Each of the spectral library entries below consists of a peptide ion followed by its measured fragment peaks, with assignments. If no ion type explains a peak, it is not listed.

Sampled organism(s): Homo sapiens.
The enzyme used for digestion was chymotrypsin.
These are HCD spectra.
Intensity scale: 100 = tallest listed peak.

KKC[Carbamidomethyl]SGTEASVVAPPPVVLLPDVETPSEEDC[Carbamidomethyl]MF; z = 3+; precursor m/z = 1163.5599
* 276.065 <3.6> (internal DC[Carbamidomethyl])
* 297.127 <8.4> (y2)
* 391.235 <19.8> (internal PPPV)
* 393.250 <4.3> (internal PPVV)
* 443.178 <5.5> (internal PSEE)
* 457.158 <4.0> (y3)
* 490.304 <23.6> (internal PPPVV)
* 515.754 <7.6> (b10-H2O++)
* 524.760 <14.7> (b10++)
* 542.247 <3.9> (internal PDVET)
* 558.206 <9.9> (internal PSEED)
* 565.289 <6.1> (b11-H2O++)
* 574.294 <19.2> (b11++)
* 600.807 <9.9> (b12-H2O++)
* 603.388 <19.3> (internal PPPVVL)
* 609.813 <47.1> (b12++)
* 658.339 <8.4> (b13++)
* 706.866 <5.9> (b14++)
* 718.237 <6.5> (internal PSEEDC[Carbamidomethyl])
* 755.393 <4.2> (b15++)
* 791.373 <3.9> (b7)
* 804.927 <15.8> (b16++)
* 854.461 <31.4> (b17++)
* 862.411 <8.2> (b8)
* 911.003 <37.7> (b18++)
* 949.443 <5.0> (b9)
* 958.540 <3.5> (b19-H2O++)
* 967.545 <44.0> (b19++)
* 1014.357 <46.4> (y8)
* 1030.501 <3.6> (b10-H2O)
* 1048.512 <14.4> (b10)
* 1115.405 <15.3> (y9)
* 1147.580 <24.2> (b11)
* 1187.641 <4.5> (b23++)
* 1200.607 <4.8> (b12-H2O)
* 1218.618 <100.0> (b12)
* 1238.166 <8.8> (b24++)
* 1315.672 <6.0> (b13)
* 1537.586 <3.8> (y13-H2O)
* 1555.597 <46.0> (y13)
* 1668.681 <8.4> (y14)
Match confidence: 99%

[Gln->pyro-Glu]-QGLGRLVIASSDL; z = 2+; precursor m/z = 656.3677
* 132.102 <30.9> (y1)
* 229.119 <7.4> (y2-H2O)
* 247.129 <40.8> (y2)
* 272.088 <13.2> (internal SSD-H2O)
* 290.099 <15.6> (internal SSD)
* 316.151 <7.3> (y3-H2O)
* 334.162 <13.3> (y3)
* 354.215 <8.9> (b7++)
* 361.136 <15.4> (internal ASSD)
* 403.184 <5.5> (y4-H2O)
* 410.757 <6.9> (b8++)
* 421.194 <10.8> (y4)
* 446.276 <4.2> (b9++)
* 474.221 <11.8> (y5-H2O)
* 492.232 <10.0> (y5)
* 495.269 <6.3> (b5)
* 605.316 <5.9> (y6)
* 608.353 <10.3> (b6)
* 679.427 <15.7> (a7)
* 707.422 <66.3> (b7)
* 792.511 <27.8> (a8)
* 820.506 <100.0> (b8)
* 863.548 <14.6> (a9)
* 891.543 <75.6> (b9)
* 950.580 <8.1> (a10)
* 960.565 <10.6> (b10-H2O)
* 978.575 <32.6> (b10)
* 1037.612 <10.9> (a11)
* 1047.596 <6.1> (b11-H2O)
* 1065.607 <26.7> (b11)
* 1180.634 <49.1> (b12)
Match confidence: 99%

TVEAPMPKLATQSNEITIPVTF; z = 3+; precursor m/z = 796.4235
* 166.087 <46.6> (y1)
* 169.134 <37.2> (internal PV-CO)
* 173.129 <53.0> (a2)
* 197.129 <57.6> (internal PV)
* 201.124 <55.2> (b2)
* 215.139 <12.9> (internal IT)
* 216.098 <9.0> (internal QS)
* 229.119 <29.6> (internal VE)
* 243.134 <9.3> (internal EI)
* 249.124 <10.5> (y2-H2O)
* 267.134 <100.0> (y2)
* 280.166 <13.5> (internal PVT-H2O)
* 298.177 <50.0> (internal PVT)
* 330.167 <31.0> (b3)
* 331.126 <8.4> (internal SNE)
* 401.204 <29.9> (b4)
* 445.246 <19.1> (y4-H2O)
* 463.256 <98.6> (y4)
* 629.297 <8.3> (b6)
* 790.891 <6.3> (b15-NH3++)
* 799.399 <35.2> (b15++)
* 897.459 <23.7> (b17-H2O++)
* 906.464 <12.8> (b17++)
* 967.535 <19.2> (b9)
* 1038.567 <10.2> (b10)
* 1139.610 <7.9> (b11)
* 1267.670 <10.9> (b12)
Match confidence: 99%

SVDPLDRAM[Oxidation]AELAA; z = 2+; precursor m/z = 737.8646
* 157.134 <8.6> (internal LA-CO)
* 159.113 <82.6> (a2)
* 161.092 <39.1> (y2)
* 185.129 <31.5> (internal LA)
* 187.108 <59.3> (b2)
* 201.087 <10.7> (internal AE)
* 274.177 <15.5> (y3)
* 302.136 <49.9> (b3)
* 314.172 <17.1> (internal AEL)
* 326.172 <11.4> (internal DPL)
* 385.209 <7.4> (y4-H2O)
* 501.242 <7.6> (b9++)
* 536.760 <14.1> (b10++)
* 592.276 <16.2> (b11-H2O++)
* 601.282 <62.1> (b11++)
* 648.819 <9.0> (b12-H2O++)
* 657.824 <22.3> (b12++)
* 700.347 <17.7> (internal PLDRAM[Oxidation])
* 783.402 <7.7> (b7)
* 836.429 <7.8> (b8-H2O)
* 854.440 <11.4> (b8)
* 963.459 <8.3> (y9)
* 1001.475 <29.2> (b9)
* 1072.512 <19.8> (b10)
* 1109.597 <15.5> (y11-CH4SO)
* 1137.557 <14.6> (b11-CH4SO)
* 1173.595 <41.2> (y11)
* 1201.555 <100.0> (b11)
* 1224.625 <9.6> (y12-CH4SO)
* 1288.624 <23.3> (y12)
* 1314.640 <28.9> (b12)
Match confidence: 99%